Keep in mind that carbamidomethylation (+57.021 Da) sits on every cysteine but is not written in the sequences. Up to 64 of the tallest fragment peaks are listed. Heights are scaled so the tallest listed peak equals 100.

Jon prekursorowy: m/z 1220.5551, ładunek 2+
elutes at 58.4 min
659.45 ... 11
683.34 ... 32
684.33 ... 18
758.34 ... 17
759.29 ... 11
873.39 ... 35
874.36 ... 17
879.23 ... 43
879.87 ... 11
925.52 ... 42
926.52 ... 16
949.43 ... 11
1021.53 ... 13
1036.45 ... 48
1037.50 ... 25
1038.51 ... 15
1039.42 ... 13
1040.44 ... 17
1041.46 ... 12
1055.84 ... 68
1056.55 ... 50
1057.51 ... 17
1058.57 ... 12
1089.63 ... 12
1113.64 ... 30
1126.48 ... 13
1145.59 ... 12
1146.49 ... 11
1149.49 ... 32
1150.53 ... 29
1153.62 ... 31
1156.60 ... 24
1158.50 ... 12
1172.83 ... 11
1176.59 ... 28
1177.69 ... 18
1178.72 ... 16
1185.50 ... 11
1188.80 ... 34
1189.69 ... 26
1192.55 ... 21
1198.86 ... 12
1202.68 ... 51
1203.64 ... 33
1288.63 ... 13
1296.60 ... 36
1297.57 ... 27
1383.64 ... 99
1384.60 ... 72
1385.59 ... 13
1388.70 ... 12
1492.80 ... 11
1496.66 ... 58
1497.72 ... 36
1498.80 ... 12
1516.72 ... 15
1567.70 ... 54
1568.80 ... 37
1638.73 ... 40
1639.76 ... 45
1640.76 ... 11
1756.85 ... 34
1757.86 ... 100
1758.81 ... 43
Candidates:
- VNGDDDSVAALSFLYDYYMGPK (90%)
PTMs: none
Formula: C110H158N24O37S
Explained intensity: 43%
Backbone bonds with an ion: 8 of 21
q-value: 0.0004
Peak annotations:
758.34,y6
873.39,y7 or b9
1036.45,y8
1037.50,y8 isotope
1040.44,b11-NH3
1041.46,b11-NH3 isotope
1057.51,b11
1058.57,b11 isotope
1126.48,b12-H2O
1149.49,y9
1150.53,y9 isotope
1296.60,y10
1297.57,y10 isotope
1383.64,y11
1384.60,y11 isotope
1496.66,y12
1497.72,y12 isotope
1567.70,y13
1568.80,y13 isotope
1638.73,y14
1639.76,y14 isotope

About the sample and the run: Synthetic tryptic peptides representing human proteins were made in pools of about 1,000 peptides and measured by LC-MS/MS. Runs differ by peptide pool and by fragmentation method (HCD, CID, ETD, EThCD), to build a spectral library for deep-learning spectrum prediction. Sample conditions: run type: standard; material: synthetic tryptic peptide pool. These are CID spectra acquired on Orbitrap Fusion ETD. Fragments were measured at unit resolution, so match them within 0.5 m/z. No biological sample was used; the peptides were synthesised.